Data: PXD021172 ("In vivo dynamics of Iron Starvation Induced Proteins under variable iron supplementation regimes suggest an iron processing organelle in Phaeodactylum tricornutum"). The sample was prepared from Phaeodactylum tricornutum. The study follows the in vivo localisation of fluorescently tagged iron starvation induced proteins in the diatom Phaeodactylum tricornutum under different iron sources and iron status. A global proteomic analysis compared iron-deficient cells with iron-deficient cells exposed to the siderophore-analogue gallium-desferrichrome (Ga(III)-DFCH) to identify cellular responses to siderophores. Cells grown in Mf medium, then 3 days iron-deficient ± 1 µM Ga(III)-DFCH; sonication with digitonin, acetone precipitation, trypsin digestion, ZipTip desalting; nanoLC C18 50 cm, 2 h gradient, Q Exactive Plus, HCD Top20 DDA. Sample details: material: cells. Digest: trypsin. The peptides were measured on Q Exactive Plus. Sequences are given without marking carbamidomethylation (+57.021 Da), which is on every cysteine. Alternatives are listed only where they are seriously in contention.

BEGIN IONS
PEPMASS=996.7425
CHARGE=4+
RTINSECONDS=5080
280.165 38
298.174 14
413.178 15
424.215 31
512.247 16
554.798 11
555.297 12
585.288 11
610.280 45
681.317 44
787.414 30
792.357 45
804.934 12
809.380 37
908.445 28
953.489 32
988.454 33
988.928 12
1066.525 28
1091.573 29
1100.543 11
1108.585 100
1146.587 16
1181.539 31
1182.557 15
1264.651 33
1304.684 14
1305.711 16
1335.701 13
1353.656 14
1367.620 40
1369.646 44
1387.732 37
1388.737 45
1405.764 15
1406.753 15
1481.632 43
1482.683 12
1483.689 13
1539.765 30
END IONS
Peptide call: FPVLVQFNYPVTWVVTTPSNNVNGEDGTVQAGEYNK
Probability: 90%
Molecular formula: C181H267N45O57 | Calculated mass: 3982.9377 Da | Intensity explained: 67% | Bond coverage: 12 of 35 | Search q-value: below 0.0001 | From protein: PsbP C-terminal domain-containing protein (PTTT1_LOCUS44859, A0A8J9T4G4) | Protein's organism: Phaeodactylum tricornutum | Order taken from the database: F1-Y9, P10-V11, W13-V22, G24-E25, G27-T28, G32-E33, Y34-K36
Peaks accounted for:
b9 1108.585
y5 610.280
b12-NH3 1388.737
y7-NH3 792.357
y6 681.317
y14 1481.632
y13 1367.620
int PVT-H2O 280.165
y7 809.380
b12-H2O 1387.732
y19-NH3++ 988.454
y3 424.215
y11 1181.539
b9-NH3 1091.573
y8 908.445
y10 1066.525
int PSNNV 512.247
b12 1405.764
int PSNN 413.178
int PVT 298.174
b11 1304.684